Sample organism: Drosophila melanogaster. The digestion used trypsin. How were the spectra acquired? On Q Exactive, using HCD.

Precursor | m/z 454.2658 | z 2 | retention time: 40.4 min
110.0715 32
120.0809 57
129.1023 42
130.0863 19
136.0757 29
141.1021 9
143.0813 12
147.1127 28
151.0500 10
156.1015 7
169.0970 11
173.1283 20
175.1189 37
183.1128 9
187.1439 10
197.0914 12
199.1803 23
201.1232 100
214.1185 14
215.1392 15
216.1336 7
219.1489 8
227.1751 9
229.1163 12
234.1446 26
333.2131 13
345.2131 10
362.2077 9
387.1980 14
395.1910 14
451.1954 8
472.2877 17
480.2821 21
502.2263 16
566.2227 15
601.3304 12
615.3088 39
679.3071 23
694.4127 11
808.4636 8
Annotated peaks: y1+ +K 147.1127; y2+ +S 234.1446; y3+ +V 333.2131; y4+ +F 480.2821; y6+ +TI 694.4127; y7+ +N 808.4636; b2+ +VN 214.1185; y1-H2O+ 129.1023; y1-NH3+ 130.0863; y2-H2O+ 216.1336; b2-NH3+ 197.0914; internal TIF 362.2077; imm(F) 120.0809
Best match: VNTIFVSK
Certainty: near certain
Next best: nothing close
Chemical formula: C42H70N10O12
Monoisotopic mass: 906.5175 Da
Precursor mass error: -0.5 ppm
Share of listed intensity explained: 34%
Taxon: Drosophila melanogaster
Residues the ladder does not order: T3-I4